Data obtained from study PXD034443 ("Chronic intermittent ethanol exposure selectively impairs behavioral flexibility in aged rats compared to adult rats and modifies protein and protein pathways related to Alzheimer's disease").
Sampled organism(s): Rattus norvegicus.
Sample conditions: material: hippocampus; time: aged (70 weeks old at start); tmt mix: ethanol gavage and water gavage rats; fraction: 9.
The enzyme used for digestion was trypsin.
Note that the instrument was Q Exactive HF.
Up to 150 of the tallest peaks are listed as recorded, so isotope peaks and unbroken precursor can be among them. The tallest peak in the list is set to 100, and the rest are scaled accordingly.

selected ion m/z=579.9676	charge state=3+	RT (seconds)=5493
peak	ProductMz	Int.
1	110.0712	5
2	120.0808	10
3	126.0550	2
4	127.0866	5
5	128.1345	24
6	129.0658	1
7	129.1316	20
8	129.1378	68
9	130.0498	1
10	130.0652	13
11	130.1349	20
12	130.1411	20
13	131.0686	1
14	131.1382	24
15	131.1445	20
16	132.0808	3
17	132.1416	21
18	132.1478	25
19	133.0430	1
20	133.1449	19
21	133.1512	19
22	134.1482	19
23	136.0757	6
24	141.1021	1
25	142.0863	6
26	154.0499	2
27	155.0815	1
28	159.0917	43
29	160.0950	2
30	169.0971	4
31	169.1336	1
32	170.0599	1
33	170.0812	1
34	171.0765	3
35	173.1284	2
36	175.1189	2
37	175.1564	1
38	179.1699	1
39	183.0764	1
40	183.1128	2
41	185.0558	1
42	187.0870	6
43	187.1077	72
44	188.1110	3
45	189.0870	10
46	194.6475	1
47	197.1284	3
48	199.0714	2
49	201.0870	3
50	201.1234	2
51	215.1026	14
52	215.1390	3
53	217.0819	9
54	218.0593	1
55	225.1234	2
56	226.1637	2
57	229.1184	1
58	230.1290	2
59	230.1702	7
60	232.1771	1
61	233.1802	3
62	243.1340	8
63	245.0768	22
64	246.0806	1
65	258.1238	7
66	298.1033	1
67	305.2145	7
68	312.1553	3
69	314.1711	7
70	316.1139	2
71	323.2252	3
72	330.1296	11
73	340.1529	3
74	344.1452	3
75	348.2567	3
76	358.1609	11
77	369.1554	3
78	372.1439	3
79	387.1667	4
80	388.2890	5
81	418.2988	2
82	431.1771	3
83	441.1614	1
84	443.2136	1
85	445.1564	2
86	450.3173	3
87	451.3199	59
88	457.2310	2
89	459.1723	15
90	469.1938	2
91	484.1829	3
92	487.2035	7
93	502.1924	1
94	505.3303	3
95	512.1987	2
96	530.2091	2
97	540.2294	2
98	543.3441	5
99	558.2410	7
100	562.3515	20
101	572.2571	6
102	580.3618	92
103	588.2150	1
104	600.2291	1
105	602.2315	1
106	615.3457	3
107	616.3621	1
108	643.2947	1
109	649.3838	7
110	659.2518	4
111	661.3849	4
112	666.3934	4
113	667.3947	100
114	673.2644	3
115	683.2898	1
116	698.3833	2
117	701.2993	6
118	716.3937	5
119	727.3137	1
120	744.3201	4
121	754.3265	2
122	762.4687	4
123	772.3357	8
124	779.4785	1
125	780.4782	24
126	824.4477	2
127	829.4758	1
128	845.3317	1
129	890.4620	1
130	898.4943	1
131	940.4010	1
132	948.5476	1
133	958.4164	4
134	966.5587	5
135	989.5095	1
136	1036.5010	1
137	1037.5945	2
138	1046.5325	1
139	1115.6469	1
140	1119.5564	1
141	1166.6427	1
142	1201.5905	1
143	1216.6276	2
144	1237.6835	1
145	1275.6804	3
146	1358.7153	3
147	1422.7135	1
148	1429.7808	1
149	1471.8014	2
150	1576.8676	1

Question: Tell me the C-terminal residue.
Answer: K = lysine.

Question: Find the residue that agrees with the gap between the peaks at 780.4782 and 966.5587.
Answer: Measured gap 186.0805 versus residue mass 186.0793: a match to tryptophan (W).

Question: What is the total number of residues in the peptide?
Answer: 12 amino acid residues.

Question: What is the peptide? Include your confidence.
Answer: {"DVDEIEAWISEK(tmtpro)": "99%"}

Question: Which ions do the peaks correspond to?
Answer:
128.1345  reporter ion
129.1316  reporter ion
129.1378  reporter ion
130.1349  reporter ion
130.1411  reporter ion
131.1382  reporter ion
131.1445  reporter ion
132.1416  reporter ion
132.1478  reporter ion
133.1449  reporter ion
133.1512  reporter ion
134.1482  reporter ion
159.0917  W immonium
160.0950  W immonium 13C
173.1284  int(IS-CO)
183.0764  int(EA-H2O)
183.1128  int(IS-H2O)
187.1077  a2
188.1110  a2 13C
189.0870  int(SE-CO)
199.0714  int(SE-H2O)
201.0870  int(EA)
201.1234  int(IS)
215.1026  b2
215.1390  int(EI-CO)
217.0819  int(SE)
225.1234  int(EI-H2O)
226.1637  y1^2+
230.1290  int(AW-CO)
243.1340  int(EI)
245.0768  int(DE)
246.0806  int(DE) 13C
258.1238  int(AW)
305.2145  intact tag
314.1711  int(IEA)
330.1296  b3
340.1529  int(DEI-H2O)
344.1452  int(VDE)
358.1609  int(DEI)
369.1554  int(EAW-H2O)
387.1667  int(EAW)
431.1771  a4
441.1614  b4-H2O
443.2136  int(EIEA)
451.3199  y1
457.2310  int(VDEI)
459.1723  b4
487.2035  int(DEIE)
562.3515  y2-H2O
572.2571  b5
649.3838  y3-H2O
667.3947  y3
683.2898  b6-H2O
701.2993  b6
754.3265  b7-H2O
762.4687  y4-H2O
772.3357  b7
780.4782  y4
940.4010  b8-H2O
948.5476  y5-H2O
958.4164  b8
966.5587  y5
1037.5945  y6
1166.6427  y7

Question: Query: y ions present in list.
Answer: y1, y3, y4, y5, y6 and y7.

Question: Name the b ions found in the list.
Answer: b2, b3, b4, b5, b6, b7 and b8.